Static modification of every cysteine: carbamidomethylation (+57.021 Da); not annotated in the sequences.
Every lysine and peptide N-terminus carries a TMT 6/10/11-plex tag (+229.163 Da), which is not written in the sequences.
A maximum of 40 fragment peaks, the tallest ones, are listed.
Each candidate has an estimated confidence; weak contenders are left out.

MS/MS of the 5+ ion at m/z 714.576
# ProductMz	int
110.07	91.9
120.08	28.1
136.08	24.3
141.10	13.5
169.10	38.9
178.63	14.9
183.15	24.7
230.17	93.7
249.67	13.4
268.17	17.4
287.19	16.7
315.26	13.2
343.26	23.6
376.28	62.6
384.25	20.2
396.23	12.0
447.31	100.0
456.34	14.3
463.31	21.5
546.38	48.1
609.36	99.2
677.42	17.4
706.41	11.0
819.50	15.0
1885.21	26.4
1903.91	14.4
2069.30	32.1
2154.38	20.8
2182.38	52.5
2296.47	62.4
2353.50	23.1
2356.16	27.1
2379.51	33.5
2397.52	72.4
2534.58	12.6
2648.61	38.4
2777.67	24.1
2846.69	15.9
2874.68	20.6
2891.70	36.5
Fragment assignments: {"120.08": "F immonium", "136.08": "Y immonium", "230.17": "cleaved tag", "268.17": "int PAV", "287.19": "b1", "376.28": "y1", "384.25": "b2", "396.23": "int PAVQ", "463.31": "y2", "609.36": "b4", "706.41": "b5", "819.50": "b6", "1903.91": "y14"}
Putative peptide: GPPQPLPAVQPSGPINMEETRPEGSYFSK (90%)
PTMs: only the fixed ones
Formula: C154[13C]8H252N38[15N]2O48S
Cleavages seen: 8 of 28
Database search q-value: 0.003
Protein's organism: Homo sapiens
Precursor neutral mass: 3567.844 Da

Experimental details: The sample under study is from Homo sapiens. The sample: strain: iPSC line with NKX2-1 GFP and SFTPC tdTomato reporters; material: iPSC-derived alveolar epithelial type 2 cells; genotype: doxycycline-inducible KRAS G12D in AAVS1; extract: whole proteome; tmt mix: doxycycline vs vehicle. The proteins were cleaved with trypsin. Spectrometer: Q Exactive HF-X. Processing: isotope clusters collapsed and converted to charge 1; other peaks left as measured.